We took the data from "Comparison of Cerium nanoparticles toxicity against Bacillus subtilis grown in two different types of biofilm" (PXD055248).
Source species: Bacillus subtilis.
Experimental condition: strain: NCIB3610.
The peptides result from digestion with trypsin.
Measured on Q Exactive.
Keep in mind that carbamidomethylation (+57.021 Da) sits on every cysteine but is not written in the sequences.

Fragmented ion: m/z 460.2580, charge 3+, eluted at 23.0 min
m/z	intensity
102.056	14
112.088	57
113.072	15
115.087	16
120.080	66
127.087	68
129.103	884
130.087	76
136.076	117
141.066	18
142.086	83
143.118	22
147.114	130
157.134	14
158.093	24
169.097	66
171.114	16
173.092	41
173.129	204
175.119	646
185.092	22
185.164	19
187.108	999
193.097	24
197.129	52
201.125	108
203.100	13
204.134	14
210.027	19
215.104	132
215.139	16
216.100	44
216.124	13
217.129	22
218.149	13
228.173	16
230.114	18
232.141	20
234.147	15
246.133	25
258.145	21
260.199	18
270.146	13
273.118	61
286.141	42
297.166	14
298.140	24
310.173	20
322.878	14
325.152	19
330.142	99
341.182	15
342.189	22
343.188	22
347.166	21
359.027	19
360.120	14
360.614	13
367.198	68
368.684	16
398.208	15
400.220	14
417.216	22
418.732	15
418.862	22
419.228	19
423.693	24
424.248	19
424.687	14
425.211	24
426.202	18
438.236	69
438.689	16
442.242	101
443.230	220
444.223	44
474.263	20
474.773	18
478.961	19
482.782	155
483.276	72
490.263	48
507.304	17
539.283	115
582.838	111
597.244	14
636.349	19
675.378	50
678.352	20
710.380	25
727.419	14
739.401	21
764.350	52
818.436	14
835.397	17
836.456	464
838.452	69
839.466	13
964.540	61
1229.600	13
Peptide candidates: {"DVTVKPSITAGYK": "very strong"}
Matched intensity: 52%; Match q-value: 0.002; Taxon: Bacillus subtilis
Annotation: 129.103 y1-18, 130.087 y1-17, 136.076 Y immonium, 147.114 y1, 187.108 a2, 215.104 b2, 230.114 internal TAG, 270.146 y5(2+), 298.140 b3-18, 310.173 y2, 367.198 y3, 418.732 y8(2+), 438.236 y4, 474.263 y9-17(2+), 482.782 y9(2+), 539.283 y5, 582.838 y11(2+), 710.380 b7-17, 739.401 y7, 818.436 y8-18, 836.456 y8, 964.540 y9